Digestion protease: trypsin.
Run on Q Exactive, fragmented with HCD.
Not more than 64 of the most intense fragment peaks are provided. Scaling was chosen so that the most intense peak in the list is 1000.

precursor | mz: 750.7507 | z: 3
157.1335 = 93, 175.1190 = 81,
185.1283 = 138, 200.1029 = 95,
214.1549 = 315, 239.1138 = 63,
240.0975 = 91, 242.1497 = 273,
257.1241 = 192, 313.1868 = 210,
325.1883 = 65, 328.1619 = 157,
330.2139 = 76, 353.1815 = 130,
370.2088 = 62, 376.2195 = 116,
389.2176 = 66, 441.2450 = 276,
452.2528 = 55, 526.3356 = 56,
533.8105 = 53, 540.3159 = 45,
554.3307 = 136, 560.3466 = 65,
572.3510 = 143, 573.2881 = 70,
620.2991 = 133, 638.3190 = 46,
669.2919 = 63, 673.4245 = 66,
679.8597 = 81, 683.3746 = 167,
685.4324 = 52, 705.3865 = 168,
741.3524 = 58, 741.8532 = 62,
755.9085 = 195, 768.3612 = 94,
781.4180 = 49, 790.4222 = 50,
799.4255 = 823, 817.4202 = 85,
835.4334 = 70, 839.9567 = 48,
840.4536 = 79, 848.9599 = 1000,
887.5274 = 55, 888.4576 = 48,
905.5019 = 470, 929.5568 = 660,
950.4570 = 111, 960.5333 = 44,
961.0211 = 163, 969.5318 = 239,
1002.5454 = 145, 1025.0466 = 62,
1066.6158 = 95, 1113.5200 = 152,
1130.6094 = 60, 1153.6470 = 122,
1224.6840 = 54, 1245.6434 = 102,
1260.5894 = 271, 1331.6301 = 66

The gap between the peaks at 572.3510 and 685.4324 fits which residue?
The interval measures 113.0814 and matches leucine or isoleucine (L/I), residue mass 113.0841.

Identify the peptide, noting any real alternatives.
IAQQIVSTGQASHPFIGVQLR [almost certain]

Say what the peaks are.
157.1335 a2 | 175.1190 y1 | 185.1283 b2 | 200.1029 int. AQ | 214.1549 int. QI-CO | 242.1497 int. QI | 257.1241 int. QQ | 313.1868 b3 | 328.1619 int. AQQ | 370.2088 int. QQI | 441.2450 b4 | 526.3356 a5 | 533.8105 y9^2 | 554.3307 b5 | 572.3510 y5 | 685.4324 y6 | 705.3865 y13^2 | 755.9085 y14^2 | 790.4222 y15-H2O^2 | 799.4255 y15^2 | 839.9567 b16^2 | 840.4536 y16-NH3^2 | 848.9599 y16^2 | 905.5019 y17^2 | 929.5568 y8 | 960.5333 y18-H2O^2 | 961.0211 y18-NH3^2 | 969.5318 y18^2 | 1025.0466 y19-NH3^2 | 1066.6158 y9 | 1153.6470 y10 | 1224.6840 y11

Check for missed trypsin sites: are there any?
No missed cleavages.

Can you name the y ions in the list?
y1, y5, y6, y8, y9, y10, y11, y13, y14, y15, y16, y17 and y18.

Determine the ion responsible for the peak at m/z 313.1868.
m/z 313.1868 is identified as b3, representing the first 3 residues (IAQ), charge 1+.

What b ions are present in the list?
b2, b3, b4, b5 and b16.